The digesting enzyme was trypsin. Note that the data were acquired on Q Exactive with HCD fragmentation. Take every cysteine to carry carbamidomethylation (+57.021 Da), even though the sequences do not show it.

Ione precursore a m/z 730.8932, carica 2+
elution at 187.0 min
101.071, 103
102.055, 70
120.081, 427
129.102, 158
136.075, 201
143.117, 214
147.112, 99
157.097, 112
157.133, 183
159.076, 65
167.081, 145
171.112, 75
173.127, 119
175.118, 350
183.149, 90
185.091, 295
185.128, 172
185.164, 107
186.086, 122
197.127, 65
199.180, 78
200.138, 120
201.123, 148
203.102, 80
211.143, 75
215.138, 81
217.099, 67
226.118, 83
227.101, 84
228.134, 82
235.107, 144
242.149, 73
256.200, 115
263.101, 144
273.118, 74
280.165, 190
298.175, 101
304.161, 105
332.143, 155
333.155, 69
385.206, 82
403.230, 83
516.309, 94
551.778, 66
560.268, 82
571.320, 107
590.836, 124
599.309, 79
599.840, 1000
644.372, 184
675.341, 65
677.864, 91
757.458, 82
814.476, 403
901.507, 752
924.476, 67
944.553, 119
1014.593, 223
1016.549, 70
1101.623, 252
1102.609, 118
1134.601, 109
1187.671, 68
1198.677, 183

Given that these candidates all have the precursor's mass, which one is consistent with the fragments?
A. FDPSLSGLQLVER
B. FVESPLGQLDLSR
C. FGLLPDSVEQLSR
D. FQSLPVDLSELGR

A fits best. b and y ions with a match: 14 for A, 3 for B, 1 for C and 1 for D.

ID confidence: almost certain, 99%
Peak labels: 101.071 imm Q, 102.055 imm E, 120.081 imm F, 143.117 int. GL-CO, 157.097 int. PS-CO, 167.081 int. PS-H2O, 171.112 int. GL, 173.127 int. SL-CO, 175.118 y1, 185.091 int. PS, 201.123 int. SL, 235.107 a2, 242.149 int. LQ, 263.101 b2, 280.165 int. PSL-H2O, 298.175 int. PSL, 304.161 y2, 385.206 int. PSLS, 403.230 y3, 516.309 y4, 560.268 b5, 590.836 y11-H2O++, 599.840 y11++, 644.372 y5, 757.458 y6, 814.476 y7, 901.507 y8, 1014.593 y9, 1101.623 y10, 1198.677 y11